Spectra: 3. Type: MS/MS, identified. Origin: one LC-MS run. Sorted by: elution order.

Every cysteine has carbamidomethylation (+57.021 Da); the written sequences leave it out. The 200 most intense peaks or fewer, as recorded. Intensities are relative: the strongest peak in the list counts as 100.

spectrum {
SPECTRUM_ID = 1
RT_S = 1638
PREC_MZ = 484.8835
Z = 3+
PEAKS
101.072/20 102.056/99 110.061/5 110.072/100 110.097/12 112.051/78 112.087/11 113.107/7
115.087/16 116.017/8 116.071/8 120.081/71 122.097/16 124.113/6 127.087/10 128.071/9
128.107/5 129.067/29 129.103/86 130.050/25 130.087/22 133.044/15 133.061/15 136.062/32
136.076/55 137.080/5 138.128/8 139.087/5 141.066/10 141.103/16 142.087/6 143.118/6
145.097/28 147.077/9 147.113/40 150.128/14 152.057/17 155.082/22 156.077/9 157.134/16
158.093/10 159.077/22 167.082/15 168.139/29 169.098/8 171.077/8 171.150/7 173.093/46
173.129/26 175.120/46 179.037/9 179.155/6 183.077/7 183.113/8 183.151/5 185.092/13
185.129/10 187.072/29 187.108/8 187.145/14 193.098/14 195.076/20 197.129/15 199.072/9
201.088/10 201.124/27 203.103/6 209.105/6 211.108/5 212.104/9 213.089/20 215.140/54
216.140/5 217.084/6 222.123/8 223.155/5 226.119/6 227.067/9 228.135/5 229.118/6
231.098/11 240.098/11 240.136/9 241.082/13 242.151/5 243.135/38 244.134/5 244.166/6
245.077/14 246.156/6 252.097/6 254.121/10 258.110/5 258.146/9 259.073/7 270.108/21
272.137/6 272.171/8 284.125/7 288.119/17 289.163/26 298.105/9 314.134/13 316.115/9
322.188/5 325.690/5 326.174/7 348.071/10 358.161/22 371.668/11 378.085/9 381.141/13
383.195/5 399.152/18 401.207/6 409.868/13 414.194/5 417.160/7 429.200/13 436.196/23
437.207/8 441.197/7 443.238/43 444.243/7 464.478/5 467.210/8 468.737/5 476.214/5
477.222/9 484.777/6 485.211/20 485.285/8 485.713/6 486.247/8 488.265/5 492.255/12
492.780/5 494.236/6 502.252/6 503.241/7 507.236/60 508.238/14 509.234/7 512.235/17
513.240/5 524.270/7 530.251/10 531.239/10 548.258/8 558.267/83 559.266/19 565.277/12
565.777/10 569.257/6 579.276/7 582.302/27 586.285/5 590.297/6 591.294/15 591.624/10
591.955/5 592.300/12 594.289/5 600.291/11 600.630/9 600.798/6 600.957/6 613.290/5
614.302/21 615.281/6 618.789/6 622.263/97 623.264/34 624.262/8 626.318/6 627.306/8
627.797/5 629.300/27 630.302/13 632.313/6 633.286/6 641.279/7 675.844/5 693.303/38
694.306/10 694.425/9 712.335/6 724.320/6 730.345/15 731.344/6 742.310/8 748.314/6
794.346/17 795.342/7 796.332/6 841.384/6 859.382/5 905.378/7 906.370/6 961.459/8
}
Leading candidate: LEDATETADAM(+15.99)NR
Estimated probability: 0.99
Marked peaks: [(102.056, "E immonium"), (622.263, "y5"), (558.267, "y5-CH4SO"), (507.236, "y4"), (215.140, "a2"), (175.120, "y1"), (443.238, "y4-CH4SO"), (693.303, "y6"), (243.135, "b2"), (623.264, "y5 isotope"), (629.300, "y6-CH4SO"), (289.163, "y2"), (436.196, "y3"), (358.161, "b3"), (270.108, "internal DAT-H2O"), (559.266, "y5-CH4SO isotope"), (512.235, "b5-H2O"), (288.119, "internal DAT"), (794.346, "y7"), (730.345, "y7-CH4SO"), (508.238, "y4 isotope"), (630.302, "y6-CH4SO isotope"), (429.200, "b4"), (112.087, "R-NH3 immonium"), (158.093, "y1-NH3"), (254.121, "y4^2+"), (694.306, "y6 isotope"), (530.251, "b5"), (298.105, "internal EDA-H2O"), (316.115, "internal EDA"), (222.123, "y4-CH4SO^2+"), (624.262, "y5 2nd isotope"), (444.243, "y4-CH4SO isotope"), (417.160, "internal EDAT"), (905.378, "y8-H2O"), (795.342, "y7 isotope"), (641.279, "b6-H2O"), (272.137, "y2-NH3"), (401.207, "a4"), (502.252, "a5"), (906.370, "y8-NH3"), (731.344, "y7-CH4SO isotope"), (258.110, "internal ADA"), (513.240, "b5-H2O isotope")]

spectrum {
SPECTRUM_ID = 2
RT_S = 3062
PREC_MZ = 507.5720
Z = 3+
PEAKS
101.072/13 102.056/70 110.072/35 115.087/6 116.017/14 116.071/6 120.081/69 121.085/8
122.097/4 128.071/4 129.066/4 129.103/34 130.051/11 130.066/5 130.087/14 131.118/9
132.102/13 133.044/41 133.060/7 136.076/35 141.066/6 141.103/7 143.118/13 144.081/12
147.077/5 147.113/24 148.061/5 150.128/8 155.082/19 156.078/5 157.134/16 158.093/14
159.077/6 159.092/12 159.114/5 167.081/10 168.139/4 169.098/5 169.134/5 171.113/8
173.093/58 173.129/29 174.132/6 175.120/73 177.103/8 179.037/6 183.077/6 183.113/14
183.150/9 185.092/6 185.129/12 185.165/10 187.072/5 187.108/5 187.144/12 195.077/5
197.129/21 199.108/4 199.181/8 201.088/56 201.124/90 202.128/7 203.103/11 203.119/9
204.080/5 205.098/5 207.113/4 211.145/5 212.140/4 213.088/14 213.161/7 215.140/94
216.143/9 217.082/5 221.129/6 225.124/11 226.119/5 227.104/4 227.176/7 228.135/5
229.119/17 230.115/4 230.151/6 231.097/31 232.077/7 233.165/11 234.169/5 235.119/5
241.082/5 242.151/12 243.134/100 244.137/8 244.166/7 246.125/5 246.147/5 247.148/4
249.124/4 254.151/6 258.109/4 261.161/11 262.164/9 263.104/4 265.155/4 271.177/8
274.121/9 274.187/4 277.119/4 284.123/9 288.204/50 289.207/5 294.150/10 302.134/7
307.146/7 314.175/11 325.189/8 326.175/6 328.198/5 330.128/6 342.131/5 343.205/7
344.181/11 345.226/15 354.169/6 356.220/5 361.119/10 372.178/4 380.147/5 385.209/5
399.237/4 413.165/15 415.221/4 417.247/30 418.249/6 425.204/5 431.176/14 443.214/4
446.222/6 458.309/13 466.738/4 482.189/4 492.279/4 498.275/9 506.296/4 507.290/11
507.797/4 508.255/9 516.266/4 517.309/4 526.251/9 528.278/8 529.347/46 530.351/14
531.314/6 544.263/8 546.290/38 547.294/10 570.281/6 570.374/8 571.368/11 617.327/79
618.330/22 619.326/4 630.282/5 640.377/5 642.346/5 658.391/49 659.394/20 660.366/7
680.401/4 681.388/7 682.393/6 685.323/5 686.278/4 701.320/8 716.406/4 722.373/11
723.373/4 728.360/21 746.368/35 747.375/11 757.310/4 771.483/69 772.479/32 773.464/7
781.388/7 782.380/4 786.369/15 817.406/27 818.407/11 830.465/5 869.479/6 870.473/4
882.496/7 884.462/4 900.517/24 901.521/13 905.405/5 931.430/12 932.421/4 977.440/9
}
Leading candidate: AETELCAEAEELR
Estimated probability: 0.99
Marked peaks: [(617.327, "y5"), (175.120, "y1"), (102.056, "E immonium"), (173.093, "a2"), (201.088, "b2"), (288.204, "y2"), (133.044, "C(cam) immonium"), (546.290, "y4"), (746.368, "y6"), (417.247, "y3"), (817.406, "y7"), (618.330, "y5 isotope"), (728.360, "y6-H2O"), (413.165, "b4-H2O"), (431.176, "b4"), (158.093, "y1-NH3"), (344.181, "internal TEL"), (747.375, "y6 isotope"), (818.407, "y7 isotope"), (547.294, "y4 isotope"), (361.119, "internal CAE"), (284.123, "b3-H2O"), (526.251, "b5-H2O"), (977.440, "y8"), (528.278, "y4-H2O"), (271.177, "y2-NH3"), (544.263, "b5"), (302.134, "b3"), (354.169, "internal EEL-H2O"), (330.128, "internal EAE"), (183.077, "b2-H2O"), (326.175, "internal TEL-H2O"), (418.249, "y3 isotope"), (289.207, "y2 isotope"), (516.266, "a5"), (443.214, "internal AEEL"), (372.178, "internal EEL"), (686.278, "b6-H2O"), (399.237, "y3-H2O")]

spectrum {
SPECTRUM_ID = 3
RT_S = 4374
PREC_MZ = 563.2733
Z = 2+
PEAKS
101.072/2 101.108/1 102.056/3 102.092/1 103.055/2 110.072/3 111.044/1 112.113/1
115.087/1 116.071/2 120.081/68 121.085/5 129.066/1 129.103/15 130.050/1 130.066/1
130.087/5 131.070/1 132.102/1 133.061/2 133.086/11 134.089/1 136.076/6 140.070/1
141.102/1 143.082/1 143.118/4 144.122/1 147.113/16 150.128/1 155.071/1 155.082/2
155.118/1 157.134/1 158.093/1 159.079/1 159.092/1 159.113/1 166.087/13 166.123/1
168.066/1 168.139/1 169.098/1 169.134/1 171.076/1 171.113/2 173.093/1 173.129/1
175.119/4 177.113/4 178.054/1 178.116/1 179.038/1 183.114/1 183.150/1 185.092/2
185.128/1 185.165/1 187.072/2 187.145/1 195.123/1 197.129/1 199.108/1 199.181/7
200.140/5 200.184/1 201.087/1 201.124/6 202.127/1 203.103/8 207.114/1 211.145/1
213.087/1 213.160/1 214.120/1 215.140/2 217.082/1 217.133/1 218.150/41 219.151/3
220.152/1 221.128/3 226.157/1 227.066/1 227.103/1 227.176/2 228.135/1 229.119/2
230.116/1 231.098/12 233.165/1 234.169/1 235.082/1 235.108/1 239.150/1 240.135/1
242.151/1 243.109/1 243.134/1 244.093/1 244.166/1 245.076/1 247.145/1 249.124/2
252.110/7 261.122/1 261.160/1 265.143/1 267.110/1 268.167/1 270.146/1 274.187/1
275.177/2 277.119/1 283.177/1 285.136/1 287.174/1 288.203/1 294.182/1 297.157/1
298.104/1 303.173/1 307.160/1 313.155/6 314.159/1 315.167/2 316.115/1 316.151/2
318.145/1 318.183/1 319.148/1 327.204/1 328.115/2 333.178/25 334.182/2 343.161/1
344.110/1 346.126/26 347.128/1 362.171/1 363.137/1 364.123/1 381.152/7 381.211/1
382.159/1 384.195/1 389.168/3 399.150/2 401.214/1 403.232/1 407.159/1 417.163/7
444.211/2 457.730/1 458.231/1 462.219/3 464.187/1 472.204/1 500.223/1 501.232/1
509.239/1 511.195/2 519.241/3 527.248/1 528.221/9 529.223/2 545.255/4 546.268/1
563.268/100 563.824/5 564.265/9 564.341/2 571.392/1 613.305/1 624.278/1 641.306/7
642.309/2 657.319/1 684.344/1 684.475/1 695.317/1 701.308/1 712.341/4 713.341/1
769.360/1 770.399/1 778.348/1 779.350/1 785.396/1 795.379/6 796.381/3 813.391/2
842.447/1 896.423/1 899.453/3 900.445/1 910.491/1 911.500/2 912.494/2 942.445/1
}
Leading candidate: NHEFIATFF
Estimated probability: 0.99
Marked peaks: [(120.081, "F immonium"), (166.087, "y1"), (528.221, "b4"), (381.152, "b3"), (641.306, "b5"), (252.110, "b2"), (313.155, "y2"), (795.379, "b7-H2O"), (121.085, "F immonium isotope"), (712.341, "b6"), (110.072, "H immonium"), (796.381, "b7-H2O isotope"), (102.056, "E immonium"), (813.391, "b7"), (642.309, "b5 isotope"), (529.223, "b4 isotope"), (511.195, "b4-NH3"), (713.341, "b6 isotope"), (364.123, "b3-NH3"), (624.278, "b5-NH3"), (235.082, "b2-NH3"), (500.223, "a4"), (314.159, "y2 isotope"), (942.445, "b8-H2O"), (695.317, "b6-NH3"), (684.344, "a6"), (785.396, "a7"), (382.159, "b3 isotope")]

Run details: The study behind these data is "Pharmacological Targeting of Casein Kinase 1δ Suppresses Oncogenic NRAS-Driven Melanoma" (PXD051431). The sample was obtained from Homo sapiens. Sample details: strain: SK-MEL-103; material: cells; treatment: bait: FLAG-S-NRAS Q61R; extract: tandem affinity purification (anti-FLAG then S-protein). For digestion, trypsin was used. Mass spectrometer: Q Exactive. Fragmentation method: HCD.